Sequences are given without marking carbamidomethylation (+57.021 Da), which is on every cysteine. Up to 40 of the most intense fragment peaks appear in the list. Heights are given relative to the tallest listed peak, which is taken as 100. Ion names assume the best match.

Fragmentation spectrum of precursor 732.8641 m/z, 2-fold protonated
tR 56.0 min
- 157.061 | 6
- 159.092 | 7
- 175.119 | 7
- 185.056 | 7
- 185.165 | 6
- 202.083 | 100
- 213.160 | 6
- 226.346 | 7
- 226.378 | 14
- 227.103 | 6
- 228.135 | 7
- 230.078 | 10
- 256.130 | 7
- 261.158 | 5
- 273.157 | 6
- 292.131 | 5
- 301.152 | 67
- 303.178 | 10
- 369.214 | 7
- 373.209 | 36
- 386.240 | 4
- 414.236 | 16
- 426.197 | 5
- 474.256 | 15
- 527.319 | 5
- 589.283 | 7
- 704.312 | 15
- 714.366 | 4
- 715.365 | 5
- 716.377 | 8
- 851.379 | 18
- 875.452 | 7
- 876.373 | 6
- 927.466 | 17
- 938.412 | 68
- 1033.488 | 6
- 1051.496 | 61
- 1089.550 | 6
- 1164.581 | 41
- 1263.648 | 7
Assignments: y3 (373.209), y4 (474.256), y5 (589.283), y6 (704.312), y7 (851.379), y7 2+ (426.197), y8 (938.412), y9 (1051.496), y10 (1164.581), y11 (1263.648), b2 (202.083), b3 (301.152), b4 (414.236), b5 (527.319), y9-H2O (1033.488), b2-NH3 (185.056), a3 (273.157), a4 (386.240), VL-CO internal (185.165), VL internal (213.160), PE internal (227.103)
Possible identities:
* SNVLLSFDDTPEK - 0.99
Calculated mass: 1463.7144 Da
Error: -0.5 ppm
Cleavages seen: 9 of 12
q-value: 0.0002
From protein: Tuberin (TSC2, P49815)
Measured neutral mass: 1463.714 Da

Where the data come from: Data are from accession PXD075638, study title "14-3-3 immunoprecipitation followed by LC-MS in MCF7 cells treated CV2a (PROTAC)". Taxon: Homo sapiens. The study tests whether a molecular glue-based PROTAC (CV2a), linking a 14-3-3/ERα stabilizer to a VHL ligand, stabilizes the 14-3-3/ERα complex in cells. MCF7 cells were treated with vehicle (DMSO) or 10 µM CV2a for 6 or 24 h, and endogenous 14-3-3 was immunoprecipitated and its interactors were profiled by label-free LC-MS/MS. Recorded for this sample: strain: MCF7; material: cells; extract: pan-14-3-3 immunoprecipitation. Protease used: trypsin. The spectra come from Orbitrap Exploris 480, and fragmentation was by HCD.